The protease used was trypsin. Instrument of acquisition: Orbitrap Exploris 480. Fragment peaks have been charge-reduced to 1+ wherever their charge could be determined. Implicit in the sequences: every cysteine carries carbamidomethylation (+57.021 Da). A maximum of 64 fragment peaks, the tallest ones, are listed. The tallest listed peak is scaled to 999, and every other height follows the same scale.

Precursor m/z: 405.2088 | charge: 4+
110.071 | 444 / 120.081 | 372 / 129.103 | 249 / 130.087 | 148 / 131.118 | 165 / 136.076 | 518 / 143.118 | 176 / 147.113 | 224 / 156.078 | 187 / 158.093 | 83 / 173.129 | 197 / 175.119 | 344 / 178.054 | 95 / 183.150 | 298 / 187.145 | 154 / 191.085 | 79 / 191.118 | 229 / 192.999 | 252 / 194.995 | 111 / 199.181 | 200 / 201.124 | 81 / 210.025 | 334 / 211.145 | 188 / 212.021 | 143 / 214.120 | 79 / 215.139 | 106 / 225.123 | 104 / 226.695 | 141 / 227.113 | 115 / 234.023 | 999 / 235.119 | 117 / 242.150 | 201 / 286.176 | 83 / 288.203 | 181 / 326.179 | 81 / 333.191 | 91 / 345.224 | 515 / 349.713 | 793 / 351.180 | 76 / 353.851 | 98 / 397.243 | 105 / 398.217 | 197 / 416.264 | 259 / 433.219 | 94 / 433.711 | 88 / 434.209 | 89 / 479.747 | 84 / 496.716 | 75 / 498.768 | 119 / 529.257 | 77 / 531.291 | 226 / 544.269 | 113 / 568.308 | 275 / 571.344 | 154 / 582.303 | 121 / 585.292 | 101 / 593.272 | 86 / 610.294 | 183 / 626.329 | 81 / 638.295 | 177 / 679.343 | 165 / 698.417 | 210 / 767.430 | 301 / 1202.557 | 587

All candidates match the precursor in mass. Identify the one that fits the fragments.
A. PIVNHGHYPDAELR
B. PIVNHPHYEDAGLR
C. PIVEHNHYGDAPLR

B, sequence PIVNHPHYEDAGLR. Matching the b and y ions to the spectrum gives 4 for A, 11 for B and 3 for C.

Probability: 99%
What each peak is:
y1 175.119
y2 288.203
y3 345.224
y4 416.264
y5 531.291
y9++ 529.257
b2 211.145
b7++ 398.217
b8++ 479.747
b9++ 544.269
b10 1202.557
y1-NH3 158.093
b10-NH3++ 593.272
a2 183.150
internal AGL 242.150
internal VNH 351.180
Imm-H 110.071
Imm-Y 136.076